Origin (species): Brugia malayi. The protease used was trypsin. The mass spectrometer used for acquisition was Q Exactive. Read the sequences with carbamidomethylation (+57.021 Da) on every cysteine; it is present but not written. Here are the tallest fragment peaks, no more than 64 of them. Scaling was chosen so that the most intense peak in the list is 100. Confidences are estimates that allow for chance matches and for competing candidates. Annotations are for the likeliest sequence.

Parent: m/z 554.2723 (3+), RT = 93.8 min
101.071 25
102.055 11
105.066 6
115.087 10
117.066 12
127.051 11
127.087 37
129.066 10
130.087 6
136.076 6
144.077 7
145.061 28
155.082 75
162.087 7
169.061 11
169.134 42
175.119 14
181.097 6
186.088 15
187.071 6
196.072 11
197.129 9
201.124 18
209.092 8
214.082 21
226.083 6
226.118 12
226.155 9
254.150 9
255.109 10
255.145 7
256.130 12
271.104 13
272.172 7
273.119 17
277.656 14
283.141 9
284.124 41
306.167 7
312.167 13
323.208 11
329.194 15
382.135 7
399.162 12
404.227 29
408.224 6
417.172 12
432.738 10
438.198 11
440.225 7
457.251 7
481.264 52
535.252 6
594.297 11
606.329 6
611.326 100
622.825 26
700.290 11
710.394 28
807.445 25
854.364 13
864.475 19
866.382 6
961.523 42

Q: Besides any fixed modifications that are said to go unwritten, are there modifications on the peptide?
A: No, nothing to report.

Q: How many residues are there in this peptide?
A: 18 amino acid residues.

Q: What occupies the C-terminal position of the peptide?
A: Arginine, symbol R.

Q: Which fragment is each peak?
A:
  175.119 y1
  272.172 y2
  329.194 y3
  457.251 y4
  277.656 y5(2+)
  611.326 y6
  306.167 y6(2+)
  710.394 y7
  807.445 y8
  404.227 y8(2+)
  864.475 y9
  432.738 y9(2+)
  961.523 y10
  481.264 y10(2+)
  622.825 y13(2+)
  145.061 b2
  417.172 b5
  700.290 b8
  854.364 b10
  255.145 y2-NH3
  312.167 y3-NH3
  440.225 y4-NH3
  594.297 y6-NH3
  127.051 b2-H2O
  214.082 b3-H2O
  271.104 b4-H2O
  399.162 b5-H2O
  117.066 a2
  127.087 internal-PG-CO
  155.082 internal-PG
  169.061 internal-GE-H2O
  169.134 internal-PV-CO
  186.088 internal-GQ
  187.071 internal-GE
  197.129 internal-PV
  226.118 internal-QP
  254.150 internal-GPV
  255.109 internal-SGQ-H2O
  273.119 internal-SGQ
  283.141 internal-GQP
  284.124 internal-PGE
  408.224 internal-PGPVG
  438.198 internal-PGEPG
  535.252 internal-PGEPGP
  101.071 imm(Q)
  102.055 imm(E)

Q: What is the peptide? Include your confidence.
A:
1. GSSGQPGEPGPVGPQGPR, probability 99%

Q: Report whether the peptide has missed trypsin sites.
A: No missed cleavages.

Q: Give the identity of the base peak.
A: The signal at m/z 611.326 is annotated y6: the last 6 residues (GPQGPR), charge 1+.